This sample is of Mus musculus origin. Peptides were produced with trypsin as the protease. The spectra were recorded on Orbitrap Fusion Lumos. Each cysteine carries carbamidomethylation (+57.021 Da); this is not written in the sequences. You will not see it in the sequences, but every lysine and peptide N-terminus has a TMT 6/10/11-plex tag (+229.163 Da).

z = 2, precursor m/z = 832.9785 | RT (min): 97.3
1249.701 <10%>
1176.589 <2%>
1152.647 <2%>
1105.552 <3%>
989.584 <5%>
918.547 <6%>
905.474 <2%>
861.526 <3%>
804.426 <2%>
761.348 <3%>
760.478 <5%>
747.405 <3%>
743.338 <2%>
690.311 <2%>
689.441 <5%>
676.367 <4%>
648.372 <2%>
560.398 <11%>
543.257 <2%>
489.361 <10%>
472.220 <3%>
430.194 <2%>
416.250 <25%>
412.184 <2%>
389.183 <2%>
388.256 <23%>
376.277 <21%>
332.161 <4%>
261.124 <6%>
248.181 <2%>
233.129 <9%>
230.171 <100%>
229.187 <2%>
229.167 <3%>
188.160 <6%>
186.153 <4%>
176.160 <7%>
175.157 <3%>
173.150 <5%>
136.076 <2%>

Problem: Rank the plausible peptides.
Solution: WPYAGTAEAIK
Match probability: 99%

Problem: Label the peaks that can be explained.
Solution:
* 136.08 = immonium Y
* 230.17 = intact tag
* 233.13 = internal PY-CO
* 261.12 = internal PY
* 332.16 = internal PYA
* 376.28 = y1
* 388.26 = a1
* 389.18 = internal PYAG
* 416.25 = b1
* 489.36 = y2
* 560.40 = y3
* 648.37 = a3
* 676.37 = b3
* 689.44 = y4
* 747.41 = b4
* 760.48 = y5
* 804.43 = b5
* 861.53 = y6
* 905.47 = b6
* 918.55 = y7
* 989.58 = y8
* 1105.55 = b8
* 1152.65 = y9
* 1176.59 = b9
* 1249.70 = y10